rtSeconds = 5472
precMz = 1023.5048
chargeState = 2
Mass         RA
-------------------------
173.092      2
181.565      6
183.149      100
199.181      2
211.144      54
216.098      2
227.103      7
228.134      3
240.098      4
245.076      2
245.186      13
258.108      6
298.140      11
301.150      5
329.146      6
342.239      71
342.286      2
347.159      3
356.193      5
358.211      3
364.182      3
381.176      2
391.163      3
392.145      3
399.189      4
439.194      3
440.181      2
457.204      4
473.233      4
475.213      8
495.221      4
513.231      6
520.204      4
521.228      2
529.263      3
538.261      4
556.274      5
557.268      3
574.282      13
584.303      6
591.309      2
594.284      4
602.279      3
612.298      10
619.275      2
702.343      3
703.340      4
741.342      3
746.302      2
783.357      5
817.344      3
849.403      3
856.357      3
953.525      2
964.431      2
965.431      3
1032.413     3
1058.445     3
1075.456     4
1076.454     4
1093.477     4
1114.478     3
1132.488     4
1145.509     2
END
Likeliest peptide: SSTAQVQFDEPEATGGVPIL [0.90]
Monoisotopic mass: 2044.9953 Da | Mass error: -0.1 ppm | Share of listed intensity explained: 41% | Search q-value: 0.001 | Measured neutral mass: 2044.995 Da | Order taken from the database: S1-A4, P11-V17
Matched peaks:
  216.10 internal-TGG
  245.19 y2
  258.11 b3-H2O
  298.14 internal-PEA
  301.15 internal-TAQ
  329.15 b4-H2O
  342.24 y3
  347.16 b4
  356.19 internal-QVQ
  391.16 internal-QFD
  392.15 internal-FDE
  399.19 internal-PEAT
  457.20 b5-H2O
  475.21 b5
  513.23 internal-PEATGG
  520.20 internal-QFDE
  556.27 b6-H2O
  574.28 b6
  702.34 b7
  849.40 b8
  953.53 y10
  964.43 b9
  965.43 b9 13C
  1075.46 b10-H2O
  1076.45 b10-NH3
  1093.48 b10

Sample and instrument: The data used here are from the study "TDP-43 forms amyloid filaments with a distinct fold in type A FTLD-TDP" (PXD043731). Species of origin: Homo sapiens. The protein sample was treated with chymotrypsin for digestion. Instrument: Orbitrap Eclipse; fragmentation: HCD.